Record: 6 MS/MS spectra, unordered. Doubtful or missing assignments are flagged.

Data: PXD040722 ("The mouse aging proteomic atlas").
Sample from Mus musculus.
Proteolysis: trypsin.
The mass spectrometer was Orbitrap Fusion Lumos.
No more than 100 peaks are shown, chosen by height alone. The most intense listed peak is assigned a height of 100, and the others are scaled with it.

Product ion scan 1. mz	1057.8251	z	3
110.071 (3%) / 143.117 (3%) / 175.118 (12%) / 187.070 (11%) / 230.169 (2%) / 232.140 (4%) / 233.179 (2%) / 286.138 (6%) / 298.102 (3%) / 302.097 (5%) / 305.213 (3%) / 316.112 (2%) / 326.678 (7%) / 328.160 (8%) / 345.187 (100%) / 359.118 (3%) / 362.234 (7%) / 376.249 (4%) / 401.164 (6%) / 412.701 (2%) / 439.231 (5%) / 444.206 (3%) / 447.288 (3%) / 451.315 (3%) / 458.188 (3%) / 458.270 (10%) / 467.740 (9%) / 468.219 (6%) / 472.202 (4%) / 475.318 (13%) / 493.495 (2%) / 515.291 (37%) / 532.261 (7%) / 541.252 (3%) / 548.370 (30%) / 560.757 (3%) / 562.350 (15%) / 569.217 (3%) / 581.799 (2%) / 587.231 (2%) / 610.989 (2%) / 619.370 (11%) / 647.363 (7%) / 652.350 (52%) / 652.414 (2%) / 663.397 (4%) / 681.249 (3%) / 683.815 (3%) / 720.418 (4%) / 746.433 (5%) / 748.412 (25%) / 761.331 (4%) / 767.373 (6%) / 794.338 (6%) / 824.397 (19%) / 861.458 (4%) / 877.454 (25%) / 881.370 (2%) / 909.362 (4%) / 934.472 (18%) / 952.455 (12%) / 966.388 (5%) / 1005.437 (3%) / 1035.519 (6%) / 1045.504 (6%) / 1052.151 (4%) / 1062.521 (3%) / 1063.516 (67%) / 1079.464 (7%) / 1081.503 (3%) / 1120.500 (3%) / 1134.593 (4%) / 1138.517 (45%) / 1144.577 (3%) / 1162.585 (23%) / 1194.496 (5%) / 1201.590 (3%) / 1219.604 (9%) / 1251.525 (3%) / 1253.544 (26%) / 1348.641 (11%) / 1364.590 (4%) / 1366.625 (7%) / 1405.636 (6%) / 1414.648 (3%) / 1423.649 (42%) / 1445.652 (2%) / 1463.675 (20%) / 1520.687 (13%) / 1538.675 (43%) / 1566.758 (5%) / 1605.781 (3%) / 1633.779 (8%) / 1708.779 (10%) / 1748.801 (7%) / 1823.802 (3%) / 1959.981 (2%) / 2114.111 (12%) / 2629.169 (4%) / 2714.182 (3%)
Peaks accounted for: 175.118 [y1 +R]; 232.140 [y2 +G]; 345.187 [y3 +P[Oxidation]]; 458.270 [y4 +I]; 515.291 [y5 +G]; 652.350 [y6 +H]; 326.678 [y6^2+]; 767.373 [y7 +D]; 824.397 [y8 +G]; 412.701 [y8^2+]; 952.455 [y9 +Q]; 1081.503 [y10 +E]; 541.252 [y10^2+]; 1138.517 [y11 +G]; 1253.544 [y12 +D]; 1366.625 [y13 +L]; 683.815 [y13^2+]; 1423.649 [y14 +G]; 1538.675 [y15 +D]; 1708.779 [y17 +GL]; 1823.802 [y18 +D]; 1005.437 [y20^2+ +GE]; 362.234 [b1 +[TMTpro]-G]; 475.318 [b2 +L]; 562.350 [b3 +S]; 619.370 [b4 +G]; 748.412 [b5 +E]; 877.454 [b6 +E]; 934.472 [b7 +G]; 1063.516 [b8 +E]; 1162.585 [b9 +V]; 1219.604 [b10 +G]; 1348.641 [b11 +E]; 1463.675 [b12 +D]; 1520.687 [b13 +G]; 1633.779 [b14 +L]; 1748.801 [b15 +D]; 2714.182 [b25]; 328.160 [y3-NH3]; 468.219 [y9-NH3^2+]; 1120.500 [y11-H2O]; 560.757 [y11-H2O^2+]; 761.331 [y15-NH3^2+]; 1045.504 [b8-H2O]; 1144.577 [b9-H2O]; 1201.590 [b10-H2O]; 1445.652 [b12-H2O]; 720.418 [a5]; 1035.519 [a8]; 1134.593 [a9]; 1605.781 [a14]; 1052.151 [prec-NH3^3+]; 187.070 [internal GE]; 286.138 [internal GEV]; 298.102 [internal GEE-H2O]; 302.097 [internal GED]; 316.112 [internal GEE]; 359.118 [internal GEDG]; 401.164 [internal VGED]; 110.071 [imm H]; 305.213 [whole tag]
Proposed peptides:
  [TMTpro]-GLSGEEGEVGEDGLDGLDGEQGDHGIP[Oxidation]GR: probable
Calculated mass: 3170.4561 Da
Share of listed intensity explained: 82%
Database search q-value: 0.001
Order taken from the database: none

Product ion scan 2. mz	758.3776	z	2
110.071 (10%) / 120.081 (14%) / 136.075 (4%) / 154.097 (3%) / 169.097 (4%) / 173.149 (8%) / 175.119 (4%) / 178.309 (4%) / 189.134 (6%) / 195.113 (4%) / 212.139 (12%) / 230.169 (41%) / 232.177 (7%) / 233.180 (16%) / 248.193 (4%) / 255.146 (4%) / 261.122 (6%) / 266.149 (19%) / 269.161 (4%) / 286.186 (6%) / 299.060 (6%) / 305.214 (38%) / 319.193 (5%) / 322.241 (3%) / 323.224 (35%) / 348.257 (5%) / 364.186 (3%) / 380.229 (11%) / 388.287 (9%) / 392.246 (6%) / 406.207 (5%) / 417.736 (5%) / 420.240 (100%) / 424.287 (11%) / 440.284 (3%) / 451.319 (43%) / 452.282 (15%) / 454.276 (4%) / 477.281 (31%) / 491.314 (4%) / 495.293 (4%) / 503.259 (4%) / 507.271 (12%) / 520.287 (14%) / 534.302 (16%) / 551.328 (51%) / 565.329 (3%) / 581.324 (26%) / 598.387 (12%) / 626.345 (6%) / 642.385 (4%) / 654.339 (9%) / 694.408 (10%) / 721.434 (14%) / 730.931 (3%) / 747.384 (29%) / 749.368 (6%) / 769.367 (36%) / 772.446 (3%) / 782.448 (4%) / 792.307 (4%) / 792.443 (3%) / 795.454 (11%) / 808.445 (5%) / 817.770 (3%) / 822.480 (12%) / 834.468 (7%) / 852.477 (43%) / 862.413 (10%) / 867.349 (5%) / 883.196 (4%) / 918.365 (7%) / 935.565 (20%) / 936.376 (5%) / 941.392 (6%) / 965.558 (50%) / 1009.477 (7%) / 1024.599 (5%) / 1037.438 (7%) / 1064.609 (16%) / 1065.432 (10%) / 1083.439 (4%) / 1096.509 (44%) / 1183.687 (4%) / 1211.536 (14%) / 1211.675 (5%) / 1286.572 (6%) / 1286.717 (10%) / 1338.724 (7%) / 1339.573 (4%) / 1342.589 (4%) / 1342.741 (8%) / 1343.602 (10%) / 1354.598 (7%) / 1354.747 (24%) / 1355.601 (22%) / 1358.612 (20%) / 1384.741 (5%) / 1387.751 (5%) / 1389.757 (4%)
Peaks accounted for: 451.319 [y1 +K[+304.2071]]; 598.387 [y2 +F]; 747.384 [y3 +C[+45.9877]]; 862.413 [y4 +D]; 1009.477 [y5 +F]; 1096.509 [y6 +S]; 420.240 [b1 +[+304.2071]-N[+0.9840]]; 507.271 [b2 +S]; 654.339 [b3 +F]; 769.367 [b4 +D]; 918.365 [b5 +C[+45.9877]]; 1065.432 [b6 +F]; 392.246 [a1]; 626.345 [a3]; 1037.438 [a6]; 749.368 [prec-H2O^2+]; 120.081 [imm F]; 305.214 [whole tag]
Proposed peptides:
  [+304.2071]-N[+0.9840]SFDC[+45.9877]FK[+304.2071]: probable

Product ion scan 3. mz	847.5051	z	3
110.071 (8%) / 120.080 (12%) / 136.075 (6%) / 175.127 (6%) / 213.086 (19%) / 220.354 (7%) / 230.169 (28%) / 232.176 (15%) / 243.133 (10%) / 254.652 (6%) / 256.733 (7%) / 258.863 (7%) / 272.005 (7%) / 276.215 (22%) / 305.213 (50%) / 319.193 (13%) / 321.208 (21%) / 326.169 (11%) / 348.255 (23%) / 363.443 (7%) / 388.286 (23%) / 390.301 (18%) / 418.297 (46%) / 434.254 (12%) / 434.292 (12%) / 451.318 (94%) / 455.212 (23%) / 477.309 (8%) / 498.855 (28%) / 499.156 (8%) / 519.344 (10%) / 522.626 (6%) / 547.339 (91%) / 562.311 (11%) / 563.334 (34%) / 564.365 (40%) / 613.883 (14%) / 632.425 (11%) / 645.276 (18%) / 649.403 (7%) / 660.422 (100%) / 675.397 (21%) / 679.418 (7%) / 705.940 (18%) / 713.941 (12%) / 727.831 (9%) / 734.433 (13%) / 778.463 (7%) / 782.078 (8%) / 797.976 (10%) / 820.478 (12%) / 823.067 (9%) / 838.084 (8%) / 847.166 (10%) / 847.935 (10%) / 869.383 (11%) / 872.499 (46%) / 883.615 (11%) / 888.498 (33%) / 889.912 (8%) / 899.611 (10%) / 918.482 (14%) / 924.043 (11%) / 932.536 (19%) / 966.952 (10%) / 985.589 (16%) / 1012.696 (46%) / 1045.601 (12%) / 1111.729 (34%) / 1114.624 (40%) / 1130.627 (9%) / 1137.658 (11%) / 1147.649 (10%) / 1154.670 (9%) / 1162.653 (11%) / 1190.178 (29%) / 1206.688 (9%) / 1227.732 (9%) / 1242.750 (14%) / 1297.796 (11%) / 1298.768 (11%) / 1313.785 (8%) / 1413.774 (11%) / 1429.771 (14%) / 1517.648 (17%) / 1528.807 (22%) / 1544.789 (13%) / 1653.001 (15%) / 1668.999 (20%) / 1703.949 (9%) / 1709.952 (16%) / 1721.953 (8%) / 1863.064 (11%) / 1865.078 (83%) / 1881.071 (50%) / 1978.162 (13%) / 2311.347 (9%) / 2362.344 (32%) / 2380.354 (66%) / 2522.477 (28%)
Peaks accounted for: -
Proposed peptides: no confident match

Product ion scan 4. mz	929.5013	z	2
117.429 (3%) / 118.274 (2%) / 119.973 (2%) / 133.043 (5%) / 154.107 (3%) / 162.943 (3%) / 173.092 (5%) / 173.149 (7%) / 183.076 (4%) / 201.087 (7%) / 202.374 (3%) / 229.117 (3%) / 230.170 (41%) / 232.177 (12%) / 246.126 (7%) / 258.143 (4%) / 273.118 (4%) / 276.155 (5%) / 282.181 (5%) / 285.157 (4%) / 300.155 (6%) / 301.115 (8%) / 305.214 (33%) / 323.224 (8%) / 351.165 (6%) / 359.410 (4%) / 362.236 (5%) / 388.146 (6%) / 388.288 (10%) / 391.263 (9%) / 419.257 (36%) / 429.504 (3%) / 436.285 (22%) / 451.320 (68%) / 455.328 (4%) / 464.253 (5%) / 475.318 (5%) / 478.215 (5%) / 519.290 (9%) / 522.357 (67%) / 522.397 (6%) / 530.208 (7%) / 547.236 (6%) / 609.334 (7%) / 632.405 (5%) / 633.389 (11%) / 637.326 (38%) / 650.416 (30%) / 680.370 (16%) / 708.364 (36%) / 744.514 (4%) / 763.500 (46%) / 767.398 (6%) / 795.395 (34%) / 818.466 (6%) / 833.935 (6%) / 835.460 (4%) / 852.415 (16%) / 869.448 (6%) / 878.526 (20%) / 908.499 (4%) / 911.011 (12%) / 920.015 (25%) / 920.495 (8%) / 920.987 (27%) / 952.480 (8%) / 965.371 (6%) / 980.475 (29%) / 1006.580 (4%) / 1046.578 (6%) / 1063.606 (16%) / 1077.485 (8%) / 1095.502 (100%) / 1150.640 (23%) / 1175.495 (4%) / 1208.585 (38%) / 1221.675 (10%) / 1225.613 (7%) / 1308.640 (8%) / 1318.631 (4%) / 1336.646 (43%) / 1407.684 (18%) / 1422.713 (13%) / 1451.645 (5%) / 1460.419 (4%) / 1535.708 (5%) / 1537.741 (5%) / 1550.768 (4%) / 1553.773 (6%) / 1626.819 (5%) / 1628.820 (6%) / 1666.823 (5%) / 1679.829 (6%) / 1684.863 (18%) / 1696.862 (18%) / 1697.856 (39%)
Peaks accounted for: 451.320 [y1 +K[TMTpro]]; 522.357 [y2 +A]; 650.416 [y3 +Q]; 763.500 [y4 +L]; 878.526 [y5 +D]; 1006.580 [y6 +Q]; 1063.606 [y7 +G]; 1150.640 [y8 +S]; 1221.675 [y9 +A]; 419.257 [b1 +[TMTpro]-N]; 637.326 [b2 +W[Dioxidation]]; 708.364 [b3 +A]; 795.395 [b4 +S]; 852.415 [b5 +G]; 980.475 [b6 +Q]; 1095.502 [b7 +D]; 1208.585 [b8 +L]; 1336.646 [b9 +Q]; 1407.684 [b10 +A]; 632.405 [y3-H2O]; 633.389 [y3-NH3]; 1046.578 [y7-NH3]; 1422.713 [y10-NH3]; 1077.485 [b7-H2O]; 1318.631 [b9-H2O]; 391.263 [a1]; 609.334 [a2]; 680.370 [a3]; 767.398 [a4]; 952.480 [a6]; 920.495 [prec-H2O^2+]; 920.987 [prec-NH3^2+]; 229.117 [internal DL]; 273.118 [internal SGQ]; 301.115 [internal GQD]; 388.146 [internal SGQD]; 305.214 [whole tag]
Proposed peptides:
  [TMTpro]-NW[Dioxidation]ASGQDLQAK[TMTpro]: probable
Calculated mass: 1856.9878 Da
Share of listed intensity explained: 66%
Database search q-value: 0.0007
Order taken from the database: none

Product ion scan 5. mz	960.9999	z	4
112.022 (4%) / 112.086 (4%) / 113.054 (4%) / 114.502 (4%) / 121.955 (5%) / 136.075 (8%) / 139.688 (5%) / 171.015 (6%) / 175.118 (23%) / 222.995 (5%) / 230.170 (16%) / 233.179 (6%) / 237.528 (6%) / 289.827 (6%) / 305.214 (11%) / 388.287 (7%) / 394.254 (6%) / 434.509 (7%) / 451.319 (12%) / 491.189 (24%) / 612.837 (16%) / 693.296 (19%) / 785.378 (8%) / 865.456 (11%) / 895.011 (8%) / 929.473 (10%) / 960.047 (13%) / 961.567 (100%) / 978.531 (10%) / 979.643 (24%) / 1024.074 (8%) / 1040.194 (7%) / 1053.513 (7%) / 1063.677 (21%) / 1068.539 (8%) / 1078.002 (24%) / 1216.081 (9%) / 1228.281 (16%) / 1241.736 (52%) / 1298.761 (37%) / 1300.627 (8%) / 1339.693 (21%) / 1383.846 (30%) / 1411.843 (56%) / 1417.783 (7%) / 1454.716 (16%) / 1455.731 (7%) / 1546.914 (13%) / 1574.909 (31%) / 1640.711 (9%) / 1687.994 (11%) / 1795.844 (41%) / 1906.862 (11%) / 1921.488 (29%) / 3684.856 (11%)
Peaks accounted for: 175.118 [y1 +R]; 693.296 [y5]; 612.837 [y7^2+ +VK[TMTpro]]; 1339.693 [y8 +D]; 1454.716 [y9 +D]; 785.378 [y10^2+ +D]; 1795.844 [y12 +PE]; 1300.627 [y19^2+]; 979.643 [b3 +[TMTpro]-K[TMTpro]LE]; 1241.736 [b5 +FD]; 1298.761 [b6 +G]; 1411.843 [b7 +L]; 1574.909 [b8 +Y]; 1687.994 [b9 +I]; 491.189 [y3-NH3]; 1906.862 [y13-NH3]; 1383.846 [a7]; 1546.914 [a8]; 112.086 [imm R-NH3]; 136.075 [imm Y]; 305.214 [whole tag]; 1455.731 [y9 isotope]
Proposed peptides:
  [TMTpro]-K[TMTpro]LEFDGLYITEQPEDDDVK[TMTpro]GQW[Dioxidation]DR: probable
Calculated mass: 3839.9675 Da
Share of listed intensity explained: 54%
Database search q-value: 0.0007
Order taken from the database: K1-E3, F4-D5, T10-Q12, P13-E14, V18-K19, G20-D23

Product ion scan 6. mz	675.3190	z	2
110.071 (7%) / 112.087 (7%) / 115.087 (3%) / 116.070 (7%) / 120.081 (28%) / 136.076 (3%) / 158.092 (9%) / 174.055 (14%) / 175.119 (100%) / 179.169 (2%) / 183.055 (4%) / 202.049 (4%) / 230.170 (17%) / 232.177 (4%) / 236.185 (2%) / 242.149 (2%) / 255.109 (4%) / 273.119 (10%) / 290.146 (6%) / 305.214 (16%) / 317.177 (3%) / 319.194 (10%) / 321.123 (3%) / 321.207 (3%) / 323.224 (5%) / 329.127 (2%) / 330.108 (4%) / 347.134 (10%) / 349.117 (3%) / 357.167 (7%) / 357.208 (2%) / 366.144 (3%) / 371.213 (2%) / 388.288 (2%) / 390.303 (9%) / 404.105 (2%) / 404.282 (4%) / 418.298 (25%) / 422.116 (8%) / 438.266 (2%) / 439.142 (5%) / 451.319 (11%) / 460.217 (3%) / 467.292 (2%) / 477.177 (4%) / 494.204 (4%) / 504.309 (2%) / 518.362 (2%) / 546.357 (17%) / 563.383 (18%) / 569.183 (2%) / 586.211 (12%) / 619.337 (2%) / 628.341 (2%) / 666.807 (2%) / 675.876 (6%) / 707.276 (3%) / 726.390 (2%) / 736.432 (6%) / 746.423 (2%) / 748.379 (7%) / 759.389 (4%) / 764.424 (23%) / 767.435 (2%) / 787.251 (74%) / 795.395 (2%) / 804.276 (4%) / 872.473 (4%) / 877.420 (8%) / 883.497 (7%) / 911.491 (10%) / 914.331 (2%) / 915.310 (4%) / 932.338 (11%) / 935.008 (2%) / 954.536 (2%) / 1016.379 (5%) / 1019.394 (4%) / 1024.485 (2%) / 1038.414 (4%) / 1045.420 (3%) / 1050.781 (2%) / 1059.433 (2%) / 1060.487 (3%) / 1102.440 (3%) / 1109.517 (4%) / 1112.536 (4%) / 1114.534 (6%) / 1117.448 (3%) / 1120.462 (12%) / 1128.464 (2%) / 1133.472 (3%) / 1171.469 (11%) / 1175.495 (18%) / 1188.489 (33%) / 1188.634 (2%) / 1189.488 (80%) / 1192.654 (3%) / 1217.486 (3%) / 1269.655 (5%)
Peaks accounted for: 175.119 [y1 +R]; 290.146 [y2 +D]; 439.142 [y3 +C[+45.9877]]; 586.211 [y4 +F]; 804.276 [y5 +W[+31.9898]]; 932.338 [y6 +Q]; 418.298 [b1 +[+304.2071]-L]; 546.357 [b2 +Q]; 764.424 [b3 +W[+31.9898]]; 911.491 [b4 +F]; 1060.487 [b5 +C[+45.9877]]; 158.092 [y1-NH3]; 273.119 [y2-NH3]; 422.116 [y3-NH3]; 569.183 [y4-NH3]; 787.251 [y5-NH3]; 914.331 [y6-H2O]; 915.310 [y6-NH3]; 390.303 [a1]; 518.362 [a2]; 736.432 [a3]; 883.497 [a4]; 666.807 [prec-NH3^2+]; 347.134 [internal QW[+31.9898]]; 366.144 [internal W[+31.9898]F]; 494.204 [internal QW[+31.9898]F]; 112.087 [imm R-NH3]; 120.081 [imm F]; 305.214 [whole tag]
Proposed peptides:
  [+304.2071]-LQW[+31.9898]FC[+45.9877]DR: possible